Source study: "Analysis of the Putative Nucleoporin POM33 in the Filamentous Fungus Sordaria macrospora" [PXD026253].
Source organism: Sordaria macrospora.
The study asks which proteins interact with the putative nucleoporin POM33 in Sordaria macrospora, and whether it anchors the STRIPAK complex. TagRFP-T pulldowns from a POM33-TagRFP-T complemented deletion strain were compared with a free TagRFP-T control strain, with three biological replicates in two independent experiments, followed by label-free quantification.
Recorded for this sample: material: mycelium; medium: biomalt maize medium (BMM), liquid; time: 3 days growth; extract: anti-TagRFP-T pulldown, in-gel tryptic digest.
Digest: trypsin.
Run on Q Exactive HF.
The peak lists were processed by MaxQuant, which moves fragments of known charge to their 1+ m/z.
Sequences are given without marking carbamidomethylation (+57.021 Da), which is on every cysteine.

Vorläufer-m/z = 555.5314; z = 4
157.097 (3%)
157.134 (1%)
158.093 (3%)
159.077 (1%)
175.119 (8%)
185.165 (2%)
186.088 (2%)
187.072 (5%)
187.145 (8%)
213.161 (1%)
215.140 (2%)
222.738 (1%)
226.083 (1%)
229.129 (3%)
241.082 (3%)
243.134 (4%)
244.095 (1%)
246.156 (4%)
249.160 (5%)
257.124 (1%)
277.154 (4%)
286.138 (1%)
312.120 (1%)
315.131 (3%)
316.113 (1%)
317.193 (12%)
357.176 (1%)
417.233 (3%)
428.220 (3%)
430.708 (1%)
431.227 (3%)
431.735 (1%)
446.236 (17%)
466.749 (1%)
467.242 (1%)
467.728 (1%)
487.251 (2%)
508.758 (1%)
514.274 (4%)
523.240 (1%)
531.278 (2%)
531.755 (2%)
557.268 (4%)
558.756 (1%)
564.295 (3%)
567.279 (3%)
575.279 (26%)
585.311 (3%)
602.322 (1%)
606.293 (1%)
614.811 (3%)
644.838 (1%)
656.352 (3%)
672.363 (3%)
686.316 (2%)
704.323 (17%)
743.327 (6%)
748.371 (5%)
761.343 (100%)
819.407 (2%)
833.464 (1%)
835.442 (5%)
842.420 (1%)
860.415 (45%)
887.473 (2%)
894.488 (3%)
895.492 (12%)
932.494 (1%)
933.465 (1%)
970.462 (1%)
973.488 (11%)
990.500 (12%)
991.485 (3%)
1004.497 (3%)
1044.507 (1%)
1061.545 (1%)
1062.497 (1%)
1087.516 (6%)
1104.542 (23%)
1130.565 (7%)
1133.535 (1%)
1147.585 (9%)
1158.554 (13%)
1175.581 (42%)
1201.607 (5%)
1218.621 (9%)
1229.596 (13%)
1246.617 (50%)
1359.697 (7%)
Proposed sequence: RKNDAYLENAAIVGEEEAAR
Probability: 0.99
Modifications: none
Precursor mass error: -0.6 ppm
Cleavages seen: 15 of 19
Protein: Amino acid permease/ SLC12A domain-containing protein (SMACR_09625, A0A8S8ZFP5)
Residues: 26-45
Precursor neutral mass: 2218.096 Da
Peak labels: 157.097 -> internal VG, 158.093 -> y1-NH3, 159.077 -> internal DA-CO, 175.119 -> y1, 185.165 -> internal IV-CO, 186.088 -> internal NA, 187.072 -> internal DA, 213.161 -> internal IV, 215.140 -> internal LE-CO, 226.083 -> internal EN-H2O, 229.129 -> y2-NH3, 243.134 -> internal LE, 244.095 -> internal EN, 246.156 -> y2, 249.160 -> internal YL-CO, 257.124 -> internal NAA, 277.154 -> internal YL, 286.138 -> internal VGE, 315.131 -> internal ENA, 316.113 -> internal GEE, 317.193 -> y3, 357.176 -> internal LEN, 430.708 -> y8++, 446.236 -> y4, 487.251 -> y9++, 514.274 -> b4, 557.268 -> y5-H2O, 575.279 -> y5, 585.311 -> b5, 614.811 -> b11-H2O++, 686.316 -> y6-H2O, 704.323 -> y6, 743.327 -> y7-H2O, 748.371 -> b6, 761.343 -> y7, 860.415 -> y8, 973.488 -> y9, 990.500 -> b8, 1087.516 -> b9-NH3, 1104.542 -> b9, 1147.585 -> a10, 1158.554 -> b10-NH3, 1175.581 -> b10, 1218.621 -> a11, 1246.617 -> b11, 1359.697 -> b12